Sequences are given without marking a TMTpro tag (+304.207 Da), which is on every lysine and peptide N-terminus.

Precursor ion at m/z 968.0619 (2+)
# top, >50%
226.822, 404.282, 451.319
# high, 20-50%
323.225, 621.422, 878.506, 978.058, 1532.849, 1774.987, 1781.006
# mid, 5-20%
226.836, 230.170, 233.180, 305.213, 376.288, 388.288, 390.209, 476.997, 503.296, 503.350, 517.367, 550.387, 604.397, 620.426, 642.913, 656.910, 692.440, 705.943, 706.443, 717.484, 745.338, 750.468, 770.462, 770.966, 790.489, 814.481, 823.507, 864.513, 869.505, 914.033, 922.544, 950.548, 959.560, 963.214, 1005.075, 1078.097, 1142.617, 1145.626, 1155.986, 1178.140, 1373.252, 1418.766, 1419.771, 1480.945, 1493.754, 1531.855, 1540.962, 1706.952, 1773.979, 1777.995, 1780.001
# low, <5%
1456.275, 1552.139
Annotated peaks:
- y4+, 390.209
- y5+ +L, 503.296
- y12+, 1145.626
- y15+ +SSV, 1418.766
- y16+ +L, 1531.855
- b1+ +V, 404.282
- b2+ +L, 517.367
- b3+ +S, 604.397
- b5+ +SV, 790.489
- a1+, 376.288
- precursor-NH3++, 959.560
- intact tag, 305.213
- y15+ iso1, 1419.771
First choice: VLSSVSAVTGVQLGASR
Posterior probability: 90%
PTMs: only the fixed ones
Formula: C77[13C]7H148N22[15N]2O27
Precursor error: -1.5 ppm
Share of listed intensity explained: 19%
Cleavages seen: 6 of 16
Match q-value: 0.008
Protein match: ATP-binding protein of ABC transporter (gldA, Q6MP43)
Location: 242-258
Species: Bdellovibrio bacteriovorus
Stretches of unproven order: S4-V5, S6-Q12, G14-R17

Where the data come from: In terms of species, the sample is from Bdellovibrio bacteriovorus HD100. Sample details: strain: HD100 and K-12 MG1655; material: cell pellet; genotype: wild type; medium: Ca/HEPES buffer. Protein digestion was performed with trypsin. Recorded on Orbitrap Fusion Lumos.